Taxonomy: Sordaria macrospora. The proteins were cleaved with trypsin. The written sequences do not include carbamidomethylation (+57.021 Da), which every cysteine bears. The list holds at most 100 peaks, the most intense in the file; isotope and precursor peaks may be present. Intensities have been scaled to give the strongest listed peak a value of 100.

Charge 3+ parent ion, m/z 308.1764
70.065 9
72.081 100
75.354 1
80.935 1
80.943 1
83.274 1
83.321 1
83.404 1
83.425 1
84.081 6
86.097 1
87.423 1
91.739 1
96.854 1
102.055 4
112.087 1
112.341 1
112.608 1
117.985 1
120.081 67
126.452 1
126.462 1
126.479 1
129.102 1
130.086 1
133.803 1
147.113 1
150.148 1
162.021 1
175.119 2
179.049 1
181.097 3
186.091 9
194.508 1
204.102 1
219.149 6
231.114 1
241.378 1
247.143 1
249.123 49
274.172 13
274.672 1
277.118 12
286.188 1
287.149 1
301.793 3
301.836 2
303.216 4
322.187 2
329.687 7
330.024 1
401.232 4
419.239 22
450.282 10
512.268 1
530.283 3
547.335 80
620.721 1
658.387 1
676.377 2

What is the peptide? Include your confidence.
VFEPFRK
Match confidence: 99%

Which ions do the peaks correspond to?
70.065 -> immonium P | 72.081 -> immonium V | 84.081 -> immonium K-NH3 | 102.055 -> immonium E | 112.087 -> immonium R-NH3 | 120.081 -> immonium F | 129.102 -> y1-H2O | 130.086 -> y1-NH3 | 147.113 -> y1 | 219.149 -> a2 | 247.143 -> b2 | 249.123 -> internal FE-CO | 274.172 -> y4++ | 274.672 -> y4++ iso1 | 277.118 -> internal FE | 286.188 -> y2-NH3 | 303.216 -> y2 | 329.687 -> y5-H2O++ | 401.232 -> internal PFR | 450.282 -> y3 | 547.335 -> y4 | 676.377 -> y5